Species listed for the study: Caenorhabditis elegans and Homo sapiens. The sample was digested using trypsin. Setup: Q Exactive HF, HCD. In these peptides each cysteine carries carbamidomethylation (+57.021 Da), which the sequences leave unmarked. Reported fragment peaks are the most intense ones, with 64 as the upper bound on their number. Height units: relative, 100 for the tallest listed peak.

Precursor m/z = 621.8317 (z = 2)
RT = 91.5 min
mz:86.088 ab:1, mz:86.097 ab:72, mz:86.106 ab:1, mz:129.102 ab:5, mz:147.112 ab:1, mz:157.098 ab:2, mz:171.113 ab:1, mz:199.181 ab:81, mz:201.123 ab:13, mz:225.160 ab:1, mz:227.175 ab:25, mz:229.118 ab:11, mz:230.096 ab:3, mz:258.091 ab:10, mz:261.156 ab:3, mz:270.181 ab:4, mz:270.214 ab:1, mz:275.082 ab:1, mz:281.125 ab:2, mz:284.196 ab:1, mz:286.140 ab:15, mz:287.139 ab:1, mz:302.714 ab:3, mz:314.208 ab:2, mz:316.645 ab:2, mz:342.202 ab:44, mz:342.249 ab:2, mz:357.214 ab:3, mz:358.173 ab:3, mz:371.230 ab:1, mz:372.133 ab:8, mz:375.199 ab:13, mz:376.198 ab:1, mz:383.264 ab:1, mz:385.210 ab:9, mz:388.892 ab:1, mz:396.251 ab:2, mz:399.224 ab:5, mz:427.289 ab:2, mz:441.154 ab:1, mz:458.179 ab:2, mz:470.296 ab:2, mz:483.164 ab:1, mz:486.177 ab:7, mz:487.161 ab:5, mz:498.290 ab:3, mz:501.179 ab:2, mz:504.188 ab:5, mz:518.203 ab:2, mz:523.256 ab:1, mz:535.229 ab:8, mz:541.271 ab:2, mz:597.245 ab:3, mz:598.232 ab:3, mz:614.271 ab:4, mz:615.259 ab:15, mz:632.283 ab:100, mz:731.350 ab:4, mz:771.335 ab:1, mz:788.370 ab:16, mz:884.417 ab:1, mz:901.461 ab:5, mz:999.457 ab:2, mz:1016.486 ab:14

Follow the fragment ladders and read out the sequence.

Precursor: m/z 621.8317; charge: 2+; neutral mass: 1241.649 Da.

For the y series, read from the C-terminus and start from water plus a proton (19.018):
y1 147.112: +128.094 = K
y2 261.156: +114.044 = N
y3 375.199: +114.043 = N
y4 535.229: +160.030 = C(+57.02)
y5 632.283: +97.054 = P
y6 731.350: +99.067 = V
y7 788.370: +57.020 = G
y8 901.461: +113.091 = L/I
y9 1016.486: +115.025 = D
Gap between the last y ion and the whole peptide (MH+): 226.17 = perhaps L/I + L/I

Stepping through the b ions from the N-terminus, beginning from a proton (1.007):
b2 227.175: +226.168 = perhaps L/I + L/I
b3 342.202: +115.027 = D

So far the sequence reads <gap 226.168>DLGVPCNNK, with masses in place of the unread parts. L stands for leucine or isoleucine, which have the same mass.

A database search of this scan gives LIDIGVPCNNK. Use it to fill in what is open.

The gap of 226.168 is LI, calculated 226.168.
Peptide mass: 1241.644 Da (calculated).

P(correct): 99%
Fragment annotation:
632.28 y5
199.18 a2
86.10 immonium L/I
342.20 b3
227.18 b2
788.37 y7
615.26 y5-NH3
286.14 DIG internal
1016.49 y9
201.12 ID-CO internal
375.20 y3
229.12 ID internal
258.09 PC internal
385.21 DIGV internal
372.13 PCN internal
535.23 y4
486.18 PCNN internal
901.46 y8
399.22 IDIG internal
129.10 y1-H2O
731.35 y6
270.18 IGV internal
358.17 y3-NH3
230.10 PC-CO internal
261.16 y2
518.20 y4-NH3
157.10 GV internal
314.21 a3
999.46 y9-NH3
316.65 y5²⁺
147.11 y1
171.11 IG internal
275.08 CN internal